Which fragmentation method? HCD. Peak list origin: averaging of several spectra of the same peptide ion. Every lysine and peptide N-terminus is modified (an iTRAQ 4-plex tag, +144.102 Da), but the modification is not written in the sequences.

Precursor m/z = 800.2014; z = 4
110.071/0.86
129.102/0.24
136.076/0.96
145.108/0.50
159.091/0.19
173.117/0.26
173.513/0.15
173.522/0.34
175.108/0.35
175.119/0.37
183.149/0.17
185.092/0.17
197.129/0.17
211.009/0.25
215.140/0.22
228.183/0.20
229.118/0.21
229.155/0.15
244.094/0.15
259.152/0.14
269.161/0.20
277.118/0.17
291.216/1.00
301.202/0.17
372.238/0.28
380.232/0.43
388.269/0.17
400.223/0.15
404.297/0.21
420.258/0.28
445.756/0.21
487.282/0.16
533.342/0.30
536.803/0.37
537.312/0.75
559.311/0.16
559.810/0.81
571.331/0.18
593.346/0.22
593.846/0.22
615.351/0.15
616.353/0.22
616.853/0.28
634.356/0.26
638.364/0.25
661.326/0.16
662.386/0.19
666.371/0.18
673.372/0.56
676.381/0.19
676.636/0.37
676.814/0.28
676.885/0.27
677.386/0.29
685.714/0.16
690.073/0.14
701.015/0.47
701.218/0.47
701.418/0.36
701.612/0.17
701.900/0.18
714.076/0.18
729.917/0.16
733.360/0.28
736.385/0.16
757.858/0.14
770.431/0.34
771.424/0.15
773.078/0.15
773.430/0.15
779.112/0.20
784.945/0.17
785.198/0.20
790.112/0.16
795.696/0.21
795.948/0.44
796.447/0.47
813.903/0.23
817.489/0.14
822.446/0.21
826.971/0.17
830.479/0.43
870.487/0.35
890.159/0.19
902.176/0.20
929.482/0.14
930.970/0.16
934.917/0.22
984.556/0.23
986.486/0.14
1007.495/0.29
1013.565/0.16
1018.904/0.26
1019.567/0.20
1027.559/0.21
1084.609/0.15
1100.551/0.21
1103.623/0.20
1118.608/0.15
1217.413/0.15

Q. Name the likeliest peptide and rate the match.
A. NLKDMIDINLSIHKWNPAEIEK (confidence 99%)

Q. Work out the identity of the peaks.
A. y_1+ 291.216, y_2+ 420.258, y_3+ 533.342, y_4+ 662.386, y_6+ 830.479, y_9++ 701.900, y_10++ 770.431, y_11++ 826.971, y_12++ 870.487, b_1+ 259.152, b_2+ 372.238, b_4++ 380.232, b_5++ 445.756, b_7+ 1118.608, b_7++ 559.810, b_8++ 616.353, b_9++ 673.372, b_10++ 729.917, b_11++ 773.430, b_14+++ 690.073, b_16+++ 790.112, precursor-H2O++++ 795.696, precursor-NH3++++ 795.948, immonium H 110.071, immonium W 159.091, whole tag 145.108, b_8++ 13C 616.853

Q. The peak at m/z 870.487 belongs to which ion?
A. The peak at m/z 870.487 is y_12++: the last 12 residues (SIHKWNPAEIEK), charge 2+.